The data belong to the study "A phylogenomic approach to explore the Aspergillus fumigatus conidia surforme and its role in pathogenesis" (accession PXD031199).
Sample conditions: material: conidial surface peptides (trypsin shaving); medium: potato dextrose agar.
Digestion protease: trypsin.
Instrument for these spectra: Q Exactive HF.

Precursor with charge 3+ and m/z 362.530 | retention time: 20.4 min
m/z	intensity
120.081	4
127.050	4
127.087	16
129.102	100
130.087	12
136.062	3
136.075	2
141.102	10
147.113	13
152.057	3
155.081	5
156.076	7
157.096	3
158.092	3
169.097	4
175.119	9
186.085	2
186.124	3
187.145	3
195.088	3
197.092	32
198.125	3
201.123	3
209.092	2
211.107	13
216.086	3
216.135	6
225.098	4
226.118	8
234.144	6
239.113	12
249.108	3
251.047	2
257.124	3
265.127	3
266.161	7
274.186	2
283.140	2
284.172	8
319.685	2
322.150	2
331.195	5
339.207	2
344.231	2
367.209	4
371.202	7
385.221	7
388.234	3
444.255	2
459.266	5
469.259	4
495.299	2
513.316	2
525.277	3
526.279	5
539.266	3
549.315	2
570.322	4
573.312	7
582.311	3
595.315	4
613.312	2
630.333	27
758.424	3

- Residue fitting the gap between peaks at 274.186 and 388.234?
  The gap comes to 114.048. The residue that fits is asparagine (N), residue mass 114.043.

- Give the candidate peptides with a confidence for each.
  GVGNKGNANVR, confident, 99%

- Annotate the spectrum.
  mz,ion
129.102,a2
157.096,b2
158.092,y1-NH3
175.119,y1
186.124,a3
274.186,y2
371.202,y3-NH3
388.234,y3
459.266,y4
573.312,y5
613.312,y6-NH3
630.333,y6
758.424,y7

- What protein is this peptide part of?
  Class I hydrophobin 1 (rodA, P41746, Aspergillus fumigatus), residues 30 to 40; number of other genes with the same peptide: 5.